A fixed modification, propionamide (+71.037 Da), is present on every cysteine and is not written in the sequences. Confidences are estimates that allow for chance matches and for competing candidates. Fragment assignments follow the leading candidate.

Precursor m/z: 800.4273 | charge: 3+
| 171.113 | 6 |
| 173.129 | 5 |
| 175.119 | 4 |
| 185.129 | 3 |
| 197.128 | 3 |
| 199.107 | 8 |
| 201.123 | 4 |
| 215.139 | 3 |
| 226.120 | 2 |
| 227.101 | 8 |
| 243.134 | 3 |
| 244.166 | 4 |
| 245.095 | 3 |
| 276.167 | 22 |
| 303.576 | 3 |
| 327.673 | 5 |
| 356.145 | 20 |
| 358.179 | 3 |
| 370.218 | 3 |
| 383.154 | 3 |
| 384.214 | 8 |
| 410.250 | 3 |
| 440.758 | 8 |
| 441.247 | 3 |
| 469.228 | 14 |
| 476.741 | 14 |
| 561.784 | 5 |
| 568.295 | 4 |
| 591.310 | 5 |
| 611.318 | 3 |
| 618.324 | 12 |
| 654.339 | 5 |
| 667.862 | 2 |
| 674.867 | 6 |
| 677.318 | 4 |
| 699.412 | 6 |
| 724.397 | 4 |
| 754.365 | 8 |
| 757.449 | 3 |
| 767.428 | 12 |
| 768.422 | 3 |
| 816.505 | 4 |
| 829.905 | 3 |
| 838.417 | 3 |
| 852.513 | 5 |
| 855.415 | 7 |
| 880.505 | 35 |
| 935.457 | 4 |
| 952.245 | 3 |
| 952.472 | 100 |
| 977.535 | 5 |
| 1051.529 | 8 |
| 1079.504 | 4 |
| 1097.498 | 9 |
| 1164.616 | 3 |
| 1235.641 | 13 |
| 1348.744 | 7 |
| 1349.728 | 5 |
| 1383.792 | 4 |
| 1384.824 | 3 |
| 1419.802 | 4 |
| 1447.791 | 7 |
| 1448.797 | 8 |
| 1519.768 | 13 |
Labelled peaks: 175.12 = y1 +R; 276.17 = y2 +T; 591.31 = y5 +SLD; 754.37 = y6 +Y; 855.42 = y7 +T; 952.47 = y8 +P; 476.74 = y8++; 1051.53 = y9 +V; 1164.62 = y10 +L; 1519.77 = y13 +PEE; 410.25 = b4; 654.34 = b6 +PM(ox); 327.67 = b6++; 767.43 = b7 +L; 384.21 = b7++; 880.51 = b8 +I; 440.76 = b8++; 1235.64 = b11 +PEE; 618.32 = b11++; 1348.74 = b12 +L; 674.87 = b12++; 1447.79 = b13 +V; 724.40 = b13++; 935.46 = y8-NH3; 816.51 = b8-CH4SO; 1383.79 = b13-CH4SO; 852.51 = a8; 1419.80 = a13; 171.11 = int(PT-CO); 173.13 = int(SL-CO); 197.13 = int(PV); 199.11 = int(PT); 201.12 = int(SL); 215.14 = int(EL-CO); 227.10 = int(PE); 243.13 = int(EL); 245.10 = int(PM(ox)); 356.15 = int(PEE); 358.18 = int(PM(ox)L); 469.23 = int(IPEE); 568.30 = int(PEELV); 677.32 = int(PTYSLD); 1448.80 = b13 isotope
ID: GRPVPM(ox)LIPEELVPTYSLDTR (99%)
Share of listed intensity explained: 84%; Backbone bonds with an ion: 12 of 20; Species: Bos taurus; Order taken from the database: G1-V4, P5-M6, P9-E11, S17-D19

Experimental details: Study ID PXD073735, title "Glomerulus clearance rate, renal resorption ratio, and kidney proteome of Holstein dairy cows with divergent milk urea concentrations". The analysed material came from Bos taurus. The sample: strain: German Holstein; material: kidney cortex and medulla; medium: total mixed ration, 15% crude protein. The proteins had been digested by trypsin. The instrument was Q Exactive HF.